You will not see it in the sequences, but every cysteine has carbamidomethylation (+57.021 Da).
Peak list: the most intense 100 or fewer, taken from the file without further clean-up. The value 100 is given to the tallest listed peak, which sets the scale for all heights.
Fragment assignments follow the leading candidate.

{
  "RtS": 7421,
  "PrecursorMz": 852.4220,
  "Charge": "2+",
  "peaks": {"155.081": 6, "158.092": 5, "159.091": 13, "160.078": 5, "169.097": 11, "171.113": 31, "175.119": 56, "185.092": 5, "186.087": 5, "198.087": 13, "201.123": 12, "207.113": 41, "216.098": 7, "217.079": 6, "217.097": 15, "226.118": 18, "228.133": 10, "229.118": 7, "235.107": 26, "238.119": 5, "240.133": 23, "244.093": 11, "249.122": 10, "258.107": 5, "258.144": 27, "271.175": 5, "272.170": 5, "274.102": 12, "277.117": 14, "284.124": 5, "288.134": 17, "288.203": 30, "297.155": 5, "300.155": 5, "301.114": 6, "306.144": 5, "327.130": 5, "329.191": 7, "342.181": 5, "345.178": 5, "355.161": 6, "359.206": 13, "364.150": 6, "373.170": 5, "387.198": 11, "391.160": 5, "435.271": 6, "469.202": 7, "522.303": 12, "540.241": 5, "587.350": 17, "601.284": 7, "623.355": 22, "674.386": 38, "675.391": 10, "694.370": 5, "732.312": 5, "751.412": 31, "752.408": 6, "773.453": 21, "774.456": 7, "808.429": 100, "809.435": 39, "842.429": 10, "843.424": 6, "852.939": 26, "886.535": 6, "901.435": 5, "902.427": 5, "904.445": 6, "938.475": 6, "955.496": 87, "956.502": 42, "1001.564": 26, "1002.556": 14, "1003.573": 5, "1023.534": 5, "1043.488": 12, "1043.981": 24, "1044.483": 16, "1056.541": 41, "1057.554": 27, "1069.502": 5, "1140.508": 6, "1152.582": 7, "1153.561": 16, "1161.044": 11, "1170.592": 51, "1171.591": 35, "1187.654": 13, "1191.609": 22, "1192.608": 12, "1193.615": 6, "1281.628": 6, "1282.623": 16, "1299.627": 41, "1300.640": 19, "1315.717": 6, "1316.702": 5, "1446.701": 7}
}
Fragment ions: 158.092 (y(1)-NH3), 171.113 (b(2)), 175.119 (y(1)), 186.087 (internal GGA), 198.087 (internal NT-H2O), 201.123 (internal LS), 207.113 (internal SF-CO), 216.098 (internal NT), 217.097 (internal SF-H2O), 235.107 (internal SF), 240.133 (b(3)-H2O), 244.093 (internal EN), 249.122 (internal TF), 258.144 (b(3)), 271.175 (y(2)-NH3), 277.117 (internal FE), 288.134 (internal TFG-H2O), 288.203 (y(2)), 306.144 (internal TFG), 364.150 (internal SFE), 387.198 (b(4)-H2O), 391.160 (internal FEN), 435.271 (y(3)), 522.303 (y(4)), 623.355 (y(5)), 732.312 (b(7)-NH3), 751.412 (y(7)), 808.429 (y(8)), 809.435 (y(8) isotope), 938.475 (y(9)-NH3), 955.496 (y(9)), 956.502 (y(9) isotope), 1056.541 (y(10)), 1152.582 (y(11)-H2O), 1153.561 (y(11)-NH3), 1170.592 (y(11)), 1171.591 (y(11) isotope), 1281.628 (y(12)-H2O), 1299.627 (y(12)), 1300.640 (y(12) isotope), 1446.701 (y(13))
Possible peptides:
- GLSFENTFGGATSFLR	very high
PTMs: none; Formula: C77H114N20O24; Calculated mass: 1702.8315 Da; Precursor mass error: -1.2 ppm; Explained intensity: 62%; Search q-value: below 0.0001; Species: Ruegeria pomeroyi

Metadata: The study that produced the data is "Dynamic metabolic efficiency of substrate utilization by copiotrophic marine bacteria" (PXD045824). Species in the dataset: Alteromonas macleodii and Ruegeria pomeroyi DSS-3. Conditions of this sample: strain: DSS-3; material: cells; medium: acetate. Proteolysis: trypsin. The instrument in this experiment was Orbitrap Fusion.